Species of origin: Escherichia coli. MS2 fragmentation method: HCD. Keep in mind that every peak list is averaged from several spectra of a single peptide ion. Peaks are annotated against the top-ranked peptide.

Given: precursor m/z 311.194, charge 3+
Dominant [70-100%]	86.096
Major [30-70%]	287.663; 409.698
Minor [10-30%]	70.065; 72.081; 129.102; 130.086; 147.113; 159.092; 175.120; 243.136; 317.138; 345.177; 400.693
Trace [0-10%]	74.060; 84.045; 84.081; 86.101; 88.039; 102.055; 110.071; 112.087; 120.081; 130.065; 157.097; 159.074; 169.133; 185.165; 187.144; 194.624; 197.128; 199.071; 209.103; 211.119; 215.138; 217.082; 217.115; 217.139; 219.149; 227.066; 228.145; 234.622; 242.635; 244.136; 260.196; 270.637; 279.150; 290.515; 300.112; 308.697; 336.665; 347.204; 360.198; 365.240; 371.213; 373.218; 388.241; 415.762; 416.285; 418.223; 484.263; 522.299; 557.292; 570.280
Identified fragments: {"175.120": "y1", "308.697": "y5^2", "365.240": "y6^2", "415.762": "y7^2", "484.263": "b5-H2O", "74.060": "a1", "72.081": "imm V", "86.096": "imm L/I", "112.087": "imm R-NH3"}
Peptide matches:
1) TTIVSVRR, probability 99%
Mods: none; Elemental formula: C39H74N14O12; Cleavages seen: 4 of 7; From protein: ATP-dependent protease subunit HslV (hslV, P0A7B8); Position in protein: 2-9; Species: Escherichia coli